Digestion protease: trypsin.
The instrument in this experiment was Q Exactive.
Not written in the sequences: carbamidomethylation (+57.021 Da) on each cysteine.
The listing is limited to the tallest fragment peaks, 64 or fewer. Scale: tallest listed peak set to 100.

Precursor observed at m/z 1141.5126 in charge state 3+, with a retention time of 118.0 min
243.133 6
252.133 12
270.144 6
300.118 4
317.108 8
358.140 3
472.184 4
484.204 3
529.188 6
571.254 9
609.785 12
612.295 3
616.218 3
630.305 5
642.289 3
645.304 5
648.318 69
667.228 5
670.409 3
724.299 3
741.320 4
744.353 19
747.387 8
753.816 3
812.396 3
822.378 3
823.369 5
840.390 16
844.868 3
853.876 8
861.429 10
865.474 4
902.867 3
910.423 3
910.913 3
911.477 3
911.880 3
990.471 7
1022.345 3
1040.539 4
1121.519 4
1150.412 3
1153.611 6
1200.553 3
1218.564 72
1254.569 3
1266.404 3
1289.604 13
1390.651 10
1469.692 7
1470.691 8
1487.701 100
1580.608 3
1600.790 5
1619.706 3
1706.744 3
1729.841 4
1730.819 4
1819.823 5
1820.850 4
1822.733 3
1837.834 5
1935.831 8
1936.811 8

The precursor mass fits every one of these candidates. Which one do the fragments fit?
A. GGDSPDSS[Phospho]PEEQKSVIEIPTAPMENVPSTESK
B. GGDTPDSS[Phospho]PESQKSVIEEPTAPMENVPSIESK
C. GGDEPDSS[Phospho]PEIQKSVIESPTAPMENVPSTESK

Candidate A, GGDSPDSS[Phospho]PEEQKSVIEIPTAPMENVPSTESK. Matched fragment ions of the b and y series: 21 for A, 0 for B and 13 for C.

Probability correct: 90%
Other contenders: GGDSPDSSPEEQKS[Phospho]VIEIPTAPMENVPSTESK (5%)
Fragment matches under the best match:
ion	m/z
internal-IE	243.133
internal-PTA-H2O	252.133
internal-PTA	270.144
internal-DSP	300.118
b4	317.108
internal-PME	358.140
internal-PMEN	472.184
internal-PEEQ	484.204
b6	529.188
internal-PMENV	571.254
y11++	609.785
internal-PEEQK	612.295
b7	616.218
y6-H2O	630.305
y12++	645.304
y6	648.318
y14++	744.353
y7	747.387
y8	861.429
b17-H2O++	902.867
y9	990.471
y10	1121.519
y11-H2O	1200.553
y11	1218.564
b12	1266.404
y12	1289.604
y13	1390.651
y14-H2O	1469.692
y14-H2O isotope	1470.691
y14	1487.701
b15	1580.608
y15	1600.790
y16	1729.841
b17	1822.733
b18-H3PO4	1837.834
b18	1935.831